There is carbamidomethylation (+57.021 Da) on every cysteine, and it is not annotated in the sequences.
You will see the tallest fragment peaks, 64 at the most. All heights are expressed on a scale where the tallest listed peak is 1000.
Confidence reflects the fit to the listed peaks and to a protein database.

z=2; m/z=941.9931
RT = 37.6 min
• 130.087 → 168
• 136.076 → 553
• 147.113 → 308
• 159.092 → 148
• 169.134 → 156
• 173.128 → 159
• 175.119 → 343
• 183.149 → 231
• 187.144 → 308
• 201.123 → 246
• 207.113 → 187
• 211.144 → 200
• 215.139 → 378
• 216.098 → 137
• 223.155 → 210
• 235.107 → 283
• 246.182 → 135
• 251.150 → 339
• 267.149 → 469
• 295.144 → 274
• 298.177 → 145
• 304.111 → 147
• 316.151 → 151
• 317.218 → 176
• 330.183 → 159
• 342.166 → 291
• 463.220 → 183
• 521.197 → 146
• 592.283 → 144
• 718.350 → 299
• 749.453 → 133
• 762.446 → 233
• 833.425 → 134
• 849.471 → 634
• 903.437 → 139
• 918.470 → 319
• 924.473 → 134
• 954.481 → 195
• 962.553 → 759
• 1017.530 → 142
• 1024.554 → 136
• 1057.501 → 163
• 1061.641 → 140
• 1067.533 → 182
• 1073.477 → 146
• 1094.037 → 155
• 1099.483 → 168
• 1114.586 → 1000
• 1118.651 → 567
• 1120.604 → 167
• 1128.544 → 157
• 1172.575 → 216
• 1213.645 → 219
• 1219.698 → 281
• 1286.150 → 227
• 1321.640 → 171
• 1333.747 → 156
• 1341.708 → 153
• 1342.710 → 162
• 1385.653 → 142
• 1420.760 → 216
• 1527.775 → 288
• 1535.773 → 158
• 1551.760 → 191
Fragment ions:
147.113 → y1
246.182 → y2
317.218 → y3
762.446 → y8
849.471 → y9
962.553 → y10
1061.641 → y11
1118.651 → y12
1219.698 → y13
1333.747 → y14
1420.760 → y15
1535.773 → y16
235.107 → b2
463.220 → b4
130.087 → y1-NH3
330.183 → b3-H2O
903.437 → b9-H2O
207.113 → a2
316.151 → internal SLD
Hits:
  FSLDSNTGVLSSASSLAVK - confident, 99%
PTMs: none; Formula: C81H135N21O30; Theoretical neutral mass: 1881.9684 Da; Precursor error: +1.7 ppm; Share of listed intensity explained: 33%; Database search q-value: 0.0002; Protein: Uncharacterized protein (PMEA_00028557, A0AAU9VZM7); Residues: 941-959; Order taken from the database: F1-S2, S12-L16

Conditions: This sample is of Pocillopora acuta origin. Recorded for this sample: material: whole larvae (pool of 10); time: stage 4 settler. Protease for the digest: trypsin. For these measurements the instrument was Q Exactive HF and fragmentation was done by HCD.